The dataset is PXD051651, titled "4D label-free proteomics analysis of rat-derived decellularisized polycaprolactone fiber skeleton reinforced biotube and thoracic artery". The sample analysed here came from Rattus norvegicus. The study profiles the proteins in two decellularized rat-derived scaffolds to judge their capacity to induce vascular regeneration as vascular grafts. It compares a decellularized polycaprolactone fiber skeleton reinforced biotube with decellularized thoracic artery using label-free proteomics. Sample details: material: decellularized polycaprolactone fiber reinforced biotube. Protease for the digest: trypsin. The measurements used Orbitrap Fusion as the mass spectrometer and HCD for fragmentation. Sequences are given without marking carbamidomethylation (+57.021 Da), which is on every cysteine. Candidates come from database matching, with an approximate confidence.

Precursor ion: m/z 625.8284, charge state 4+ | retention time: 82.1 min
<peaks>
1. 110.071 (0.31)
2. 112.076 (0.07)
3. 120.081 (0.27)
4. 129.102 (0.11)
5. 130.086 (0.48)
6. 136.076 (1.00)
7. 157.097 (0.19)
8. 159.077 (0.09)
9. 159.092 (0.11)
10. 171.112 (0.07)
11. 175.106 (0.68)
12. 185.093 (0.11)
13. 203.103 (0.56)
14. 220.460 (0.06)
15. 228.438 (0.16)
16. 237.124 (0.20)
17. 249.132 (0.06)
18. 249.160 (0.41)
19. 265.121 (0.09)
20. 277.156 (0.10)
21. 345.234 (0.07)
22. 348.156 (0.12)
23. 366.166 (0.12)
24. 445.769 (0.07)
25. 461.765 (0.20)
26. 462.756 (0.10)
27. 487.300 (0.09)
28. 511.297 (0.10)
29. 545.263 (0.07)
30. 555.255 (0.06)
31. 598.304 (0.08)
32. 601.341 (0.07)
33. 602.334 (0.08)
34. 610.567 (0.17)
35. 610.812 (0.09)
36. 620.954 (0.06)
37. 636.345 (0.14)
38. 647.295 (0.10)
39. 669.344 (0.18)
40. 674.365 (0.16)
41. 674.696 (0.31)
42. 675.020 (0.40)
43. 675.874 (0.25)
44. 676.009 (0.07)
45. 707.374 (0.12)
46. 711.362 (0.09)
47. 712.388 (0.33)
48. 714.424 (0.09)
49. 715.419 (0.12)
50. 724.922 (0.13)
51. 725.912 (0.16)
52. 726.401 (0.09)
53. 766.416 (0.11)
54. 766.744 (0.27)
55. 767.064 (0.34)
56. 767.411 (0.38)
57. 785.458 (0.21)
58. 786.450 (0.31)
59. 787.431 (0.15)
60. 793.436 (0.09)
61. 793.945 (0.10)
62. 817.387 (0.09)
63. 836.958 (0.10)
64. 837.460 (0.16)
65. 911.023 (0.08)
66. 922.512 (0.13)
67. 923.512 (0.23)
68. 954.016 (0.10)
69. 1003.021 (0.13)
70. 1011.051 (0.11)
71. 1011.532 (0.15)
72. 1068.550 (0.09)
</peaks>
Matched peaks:
110.071,Imm-H
120.081,Imm-F
129.102,int(VG-CO)
136.076,Imm-Y
157.097,int(VG)
159.077,int(GT)
171.112,int(GI)
175.106,a2
185.093,b2-H2O
203.103,b2
249.160,int(YL-CO)
277.156,int(YL)
348.156,b3-H2O
366.166,b3
461.765,y8^2
487.300,y4
511.297,y9^2
601.341,y5
636.345,y18^3
674.696,y19^3
712.388,y20^3
714.424,y6
724.922,y14^2
766.744,y21^3
785.458,y7
836.958,y16^2
837.460,y16^2 13C
922.512,y8
954.016,y18^2
1003.021,y19-NH3^2
1011.532,y19^2
Match: TTYLN(deam)SFSHVGTGIVHAINNVVR [probable]
Modifications: deamidation on N5
Formula: C111H174N32O34
Error: -1.0 ppm
Intensity explained: 54%
Bonds covered: 12 of 22
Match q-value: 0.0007
Organism: Rattus norvegicus